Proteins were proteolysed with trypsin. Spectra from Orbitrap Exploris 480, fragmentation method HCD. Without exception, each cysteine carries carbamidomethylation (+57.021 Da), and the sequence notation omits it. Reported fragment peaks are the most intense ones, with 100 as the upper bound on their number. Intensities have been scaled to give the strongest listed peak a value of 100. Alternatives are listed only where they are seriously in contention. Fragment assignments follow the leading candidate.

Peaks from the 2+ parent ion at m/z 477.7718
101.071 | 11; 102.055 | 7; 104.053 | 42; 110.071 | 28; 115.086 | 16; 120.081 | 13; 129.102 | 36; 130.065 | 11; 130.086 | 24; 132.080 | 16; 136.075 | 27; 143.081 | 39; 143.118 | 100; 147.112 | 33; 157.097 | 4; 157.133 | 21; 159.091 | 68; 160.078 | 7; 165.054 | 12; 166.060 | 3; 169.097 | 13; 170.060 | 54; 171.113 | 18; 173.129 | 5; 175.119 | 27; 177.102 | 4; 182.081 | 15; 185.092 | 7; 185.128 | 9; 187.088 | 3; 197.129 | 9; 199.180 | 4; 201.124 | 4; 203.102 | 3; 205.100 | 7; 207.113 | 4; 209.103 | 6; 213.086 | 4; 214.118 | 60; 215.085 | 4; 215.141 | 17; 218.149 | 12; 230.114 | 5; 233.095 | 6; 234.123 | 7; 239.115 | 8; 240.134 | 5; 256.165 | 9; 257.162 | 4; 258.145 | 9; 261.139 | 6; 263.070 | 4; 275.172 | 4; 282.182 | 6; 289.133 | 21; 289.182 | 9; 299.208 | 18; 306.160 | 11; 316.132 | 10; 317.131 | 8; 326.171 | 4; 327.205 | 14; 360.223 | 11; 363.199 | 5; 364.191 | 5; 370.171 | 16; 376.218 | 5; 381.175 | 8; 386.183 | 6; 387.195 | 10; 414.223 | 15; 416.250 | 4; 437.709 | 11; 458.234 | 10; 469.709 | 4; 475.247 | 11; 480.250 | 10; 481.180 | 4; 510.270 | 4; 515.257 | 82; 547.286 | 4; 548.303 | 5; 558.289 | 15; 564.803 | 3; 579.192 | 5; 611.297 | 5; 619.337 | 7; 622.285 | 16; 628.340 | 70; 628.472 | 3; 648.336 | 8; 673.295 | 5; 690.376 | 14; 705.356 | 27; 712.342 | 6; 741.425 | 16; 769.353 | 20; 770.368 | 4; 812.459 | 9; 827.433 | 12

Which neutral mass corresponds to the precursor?
It is 953.529 Da, since (m/z − 1.00728) × 2 gives that value.

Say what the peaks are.
115.09 [a2+], 143.08 [b2+], 175.12 [y1+], 214.12 [b3+], 256.17 [int(AAI)], 299.21 [a4+], 306.16 [y6-NH3++], 327.21 [b4+], 370.17 [y3-NH3+], 387.20 [y3+], 458.23 [y4+], 515.26 [y5+], 628.34 [y6+], 741.43 [y7+], 812.46 [y8+]

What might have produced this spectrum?
AAAILGAPDR
How sure: 99%
Not ruled out: nothing close
Likely co-fragmented peptide: GLMTTVHAATATQK, charge 3, m/z 477.25; its peaks: 147.11 [y1+], 171.11 [b2+], 275.17 [y2+], 376.22 [y3+], 548.30 [y5+], 619.34 [y6+], 690.38 [y7+], 827.43 [y8+]